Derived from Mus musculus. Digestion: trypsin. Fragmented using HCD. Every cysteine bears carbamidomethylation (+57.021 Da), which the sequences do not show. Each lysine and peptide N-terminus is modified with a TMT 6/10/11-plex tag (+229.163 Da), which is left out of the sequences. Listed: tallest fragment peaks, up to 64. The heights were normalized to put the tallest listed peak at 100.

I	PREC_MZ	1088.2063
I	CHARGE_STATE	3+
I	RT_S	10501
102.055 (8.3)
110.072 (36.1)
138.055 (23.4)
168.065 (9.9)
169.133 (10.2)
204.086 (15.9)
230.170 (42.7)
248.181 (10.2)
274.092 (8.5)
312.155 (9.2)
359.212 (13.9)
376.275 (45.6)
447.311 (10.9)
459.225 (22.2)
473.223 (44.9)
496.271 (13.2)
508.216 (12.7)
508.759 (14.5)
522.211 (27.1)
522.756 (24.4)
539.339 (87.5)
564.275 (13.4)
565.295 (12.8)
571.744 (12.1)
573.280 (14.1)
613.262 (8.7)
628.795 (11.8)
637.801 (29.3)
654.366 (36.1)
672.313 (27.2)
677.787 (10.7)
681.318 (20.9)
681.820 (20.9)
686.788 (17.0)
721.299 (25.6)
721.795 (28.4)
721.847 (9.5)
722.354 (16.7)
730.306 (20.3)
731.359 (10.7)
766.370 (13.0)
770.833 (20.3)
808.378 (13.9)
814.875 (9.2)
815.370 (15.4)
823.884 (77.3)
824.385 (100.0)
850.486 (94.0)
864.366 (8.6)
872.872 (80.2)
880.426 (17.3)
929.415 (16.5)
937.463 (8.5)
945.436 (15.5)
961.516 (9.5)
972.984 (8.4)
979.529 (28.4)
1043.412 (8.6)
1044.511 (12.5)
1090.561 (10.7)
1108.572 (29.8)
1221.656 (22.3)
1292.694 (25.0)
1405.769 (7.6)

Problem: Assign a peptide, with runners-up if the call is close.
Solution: EHS(ph)NEHVTESVADLLALEEPVDYK
Est. probability: 99%

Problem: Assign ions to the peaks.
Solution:
m/z 102.055: Imm-E
m/z 110.072: Imm-H
m/z 230.170: tag ion
m/z 312.155: int PVD
m/z 359.212: b1
m/z 376.275: y1
m/z 473.223: b6-98^2
m/z 496.271: b2
m/z 522.211: b6^2
m/z 522.756: b7-98^2
m/z 539.339: y2
m/z 565.295: b3-98
m/z 571.744: b7^2
m/z 573.280: b8-98^2
m/z 613.262: b8-18^2
m/z 637.801: b9-98^2
m/z 654.366: y3
m/z 677.787: b9-18^2
m/z 681.318: b10-98^2
m/z 681.820: b10-98^2 isotope
m/z 686.788: b9^2
m/z 721.299: b10-18^2
m/z 721.795: b10-17^2
m/z 730.306: b10^2
m/z 766.370: b12-98^2
m/z 770.833: b11-18^2
m/z 808.378: b5-98
m/z 823.884: b13-98^2
m/z 824.385: b13-98^2 isotope
m/z 850.486: y5
m/z 864.366: b13-17^2
m/z 872.872: b13^2
m/z 880.426: b14-98^2
m/z 929.415: b14^2
m/z 945.436: b6-98
m/z 961.516: y6-18
m/z 979.529: y6
m/z 1043.412: b6
m/z 1044.511: b7-98
m/z 1090.561: y7-18
m/z 1108.572: y7
m/z 1221.656: y8
m/z 1292.694: y9
m/z 1405.769: y10

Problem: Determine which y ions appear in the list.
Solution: y1, y2, y3, y5, y6, y7, y8, y9 and y10.

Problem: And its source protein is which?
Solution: Sodium-dependent neutral amino acid transporter SLC6A17 (Slc6a17, Q8BJI1), residues 11 to 34.

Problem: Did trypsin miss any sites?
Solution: The peptide contains none.

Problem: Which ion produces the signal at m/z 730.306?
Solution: The annotation at m/z 730.306 is b10^2, which stands for the first 10 residues (EHSNEHVTES), charge 2+.